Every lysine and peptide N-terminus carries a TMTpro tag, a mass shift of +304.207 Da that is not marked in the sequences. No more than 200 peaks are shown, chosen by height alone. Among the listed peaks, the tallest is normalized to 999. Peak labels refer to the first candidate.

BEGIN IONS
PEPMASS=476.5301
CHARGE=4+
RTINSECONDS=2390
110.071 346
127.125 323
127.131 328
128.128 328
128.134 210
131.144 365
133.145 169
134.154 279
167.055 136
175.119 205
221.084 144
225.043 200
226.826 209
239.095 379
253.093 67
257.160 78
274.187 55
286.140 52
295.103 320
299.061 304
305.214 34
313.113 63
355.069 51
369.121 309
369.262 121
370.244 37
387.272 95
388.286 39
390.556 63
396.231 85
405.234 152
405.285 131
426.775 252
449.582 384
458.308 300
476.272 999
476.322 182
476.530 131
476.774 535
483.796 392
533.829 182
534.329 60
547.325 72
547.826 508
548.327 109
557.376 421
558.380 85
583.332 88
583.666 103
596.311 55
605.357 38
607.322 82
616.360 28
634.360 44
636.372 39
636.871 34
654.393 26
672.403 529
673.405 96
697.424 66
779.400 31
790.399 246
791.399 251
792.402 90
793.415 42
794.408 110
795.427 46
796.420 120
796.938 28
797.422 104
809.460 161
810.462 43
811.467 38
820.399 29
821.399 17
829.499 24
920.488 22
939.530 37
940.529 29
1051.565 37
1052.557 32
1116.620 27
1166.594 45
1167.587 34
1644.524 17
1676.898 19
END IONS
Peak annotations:
110.071	immonium H
127.125	tag reporter
127.131	tag reporter
128.128	tag reporter
128.134	tag reporter
131.144	tag reporter
133.145	tag reporter
134.154	tag reporter
175.119	y1
253.093	int. HD
257.160	y2-NH3
274.187	y2
286.140	int. DVA
305.214	tag ion
369.262	b1(2+)
370.244	y3-NH3
387.272	y3
396.231	y7-H2O(2+)
405.234	y7(2+)
426.775	b2(2+)
449.582	b6(3+)
458.308	y4
476.530	parent(4+)
483.796	b3(2+)
547.826	b4(2+)
548.327	b4(2+) iso1
557.376	y5
558.380	y5 iso1
616.360	b5(2+)
654.393	y6-H2O
672.403	y6
673.405	y6 iso1
809.460	y7
810.462	y7 iso1
811.467	y7 iso2
920.488	y8-NH3
1051.565	y9
1166.594	y10
1167.587	y10 iso1
Putative peptide: KN(+0.98)NQHDVAIVR
Reliability: 98%
Formula: C70[13C]14H141N21[15N]4O24 | Calculated monoisotopic mass: 1902.0932 Da | Error: -1.0 ppm | Explained intensity: 53% | Neutral mass: 1902.091 Da

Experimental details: Digestion protease: trypsin. For these measurements the instrument was Orbitrap Fusion Lumos.